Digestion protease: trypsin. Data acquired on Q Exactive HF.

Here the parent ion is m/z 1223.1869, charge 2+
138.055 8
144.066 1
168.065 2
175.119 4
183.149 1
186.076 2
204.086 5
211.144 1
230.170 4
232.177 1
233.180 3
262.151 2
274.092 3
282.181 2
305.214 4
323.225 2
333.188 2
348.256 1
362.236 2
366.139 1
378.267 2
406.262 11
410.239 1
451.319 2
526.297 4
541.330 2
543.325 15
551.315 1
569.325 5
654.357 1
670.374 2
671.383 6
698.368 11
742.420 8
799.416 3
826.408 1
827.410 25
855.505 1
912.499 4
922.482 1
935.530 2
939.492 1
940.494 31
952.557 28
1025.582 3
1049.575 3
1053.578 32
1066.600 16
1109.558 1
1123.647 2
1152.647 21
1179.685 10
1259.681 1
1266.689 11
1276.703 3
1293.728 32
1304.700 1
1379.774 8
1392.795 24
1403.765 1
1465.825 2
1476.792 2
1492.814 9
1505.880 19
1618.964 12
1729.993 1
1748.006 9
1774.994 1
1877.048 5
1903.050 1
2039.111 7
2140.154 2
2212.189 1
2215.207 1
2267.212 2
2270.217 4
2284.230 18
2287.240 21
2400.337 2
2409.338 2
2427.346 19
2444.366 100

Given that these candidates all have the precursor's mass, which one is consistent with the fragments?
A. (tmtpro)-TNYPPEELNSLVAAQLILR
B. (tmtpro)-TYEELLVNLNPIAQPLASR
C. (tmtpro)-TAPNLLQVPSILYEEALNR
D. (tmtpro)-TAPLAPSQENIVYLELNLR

Candidate B: (tmtpro)-TYEELLVNLNPIAQPLASR. Ion matches (b and y): 2 for A, 27 for B, 4 for C and 2 for D.

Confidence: confident
Marked peaks: 175.119 (y1), 262.151 (y2), 333.188 (y3), 543.325 (y5), 671.383 (y6), 742.420 (y7), 855.505 (y8), 952.557 (y9), 1066.600 (y10), 1179.685 (y11), 1293.728 (y12), 1392.795 (y13), 1505.880 (y14), 1618.964 (y15), 1748.006 (y16), 1877.048 (y17), 406.262 (b1), 569.325 (b2), 698.368 (b3), 827.410 (b4), 940.494 (b5), 1053.578 (b6), 1152.647 (b7), 1266.689 (b8), 1379.774 (b9), 1774.994 (b13), 1903.050 (b14), 526.297 (y5-17), 654.357 (y6-17), 935.530 (y9-17), 1049.575 (y10-17), 1276.703 (y12-17), 1729.993 (y16-18), 551.315 (b2-18), 922.482 (b5-18), 1476.792 (b10-17), 378.267 (a1), 541.330 (a2), 670.374 (a3), 799.416 (a4), 912.499 (a5), 1025.582 (a6), 183.149 (int PI-28), 211.144 (int PI), 282.181 (int PIA), 410.239 (int PIAQ), 305.214 (cleaved tag)